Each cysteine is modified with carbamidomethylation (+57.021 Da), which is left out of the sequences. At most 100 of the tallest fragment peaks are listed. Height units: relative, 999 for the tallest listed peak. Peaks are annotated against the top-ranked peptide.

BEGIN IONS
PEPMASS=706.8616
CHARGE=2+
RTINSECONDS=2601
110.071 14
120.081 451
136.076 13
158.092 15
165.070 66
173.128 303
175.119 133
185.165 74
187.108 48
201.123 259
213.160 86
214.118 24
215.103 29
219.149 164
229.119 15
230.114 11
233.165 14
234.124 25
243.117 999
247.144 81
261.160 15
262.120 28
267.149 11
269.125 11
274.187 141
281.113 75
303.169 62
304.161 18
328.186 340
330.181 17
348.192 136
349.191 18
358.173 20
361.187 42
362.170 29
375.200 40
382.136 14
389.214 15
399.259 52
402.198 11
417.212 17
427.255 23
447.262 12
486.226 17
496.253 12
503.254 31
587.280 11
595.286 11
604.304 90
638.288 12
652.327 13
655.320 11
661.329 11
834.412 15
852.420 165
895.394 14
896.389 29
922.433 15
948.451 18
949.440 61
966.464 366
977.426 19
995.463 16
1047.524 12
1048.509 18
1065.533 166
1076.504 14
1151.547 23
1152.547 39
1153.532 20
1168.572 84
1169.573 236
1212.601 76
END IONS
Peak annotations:
120.08: imm F
158.09: y1-NH3
173.13: a2
175.12: y1
201.12: b2
214.12: int VN
219.15: int FV-CO
230.11: int TQ
233.17: int LF-CO
234.12: int NF-CO
247.14: int FV
261.16: int LF
262.12: int NF
304.16: y2
330.18: b3-H2O
348.19: b3
358.17: y3-NH3
361.19: int FVN
375.20: y3
402.20: int TTQA
447.26: b4
486.23: y4-NH3
503.25: y4
587.28: y5-NH3
604.30: y5
834.41: y7-H2O
852.42: y7
948.45: y8-H2O
949.44: y8-NH3
966.46: y8
1047.52: y9-H2O
1048.51: y9-NH3
1065.53: y9
1212.60: y10
Peptide: SLFVNFTTQAER
Confidence in the match: 99%
Theoretical neutral mass: 1411.7096 Da; Backbone bonds with an ion: 9 of 11; Neutral mass: 1411.709 Da

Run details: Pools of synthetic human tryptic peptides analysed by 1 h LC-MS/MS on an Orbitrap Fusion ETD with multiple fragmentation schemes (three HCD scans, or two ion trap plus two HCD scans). The method of fragmentation was HCD. These are synthetic peptides, not a digest.